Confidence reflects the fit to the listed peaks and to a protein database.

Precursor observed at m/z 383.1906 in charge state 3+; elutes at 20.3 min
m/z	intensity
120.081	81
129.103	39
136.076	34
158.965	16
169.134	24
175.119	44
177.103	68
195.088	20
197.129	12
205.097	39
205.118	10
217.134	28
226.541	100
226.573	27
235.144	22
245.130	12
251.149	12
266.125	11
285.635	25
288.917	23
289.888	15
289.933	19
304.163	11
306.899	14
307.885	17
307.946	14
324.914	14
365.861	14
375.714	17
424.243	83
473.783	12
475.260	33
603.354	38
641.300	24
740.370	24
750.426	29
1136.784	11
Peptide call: LMYVAHEER
Match probability: 99%
Modified residues: none
Elemental formula: C50H78N14O15S
Precursor error: +0.7 ppm
Share of listed intensity explained: 20%
Cleavages seen: 6 of 8
Precursor neutral mass: 1146.550 Da
Order not fixed by the main ion series: L1-M2, H6-E7
Fragment annotation:
136.08,imm(Y)
175.12,y1
217.13,a2
245.13,b2
285.64,y4++
304.16,y2
641.30,y5
740.37,y6

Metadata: Sample from Fomitopsis pinicola. The peptides result from digestion with trypsin. Which instrument? Orbitrap Exploris 480.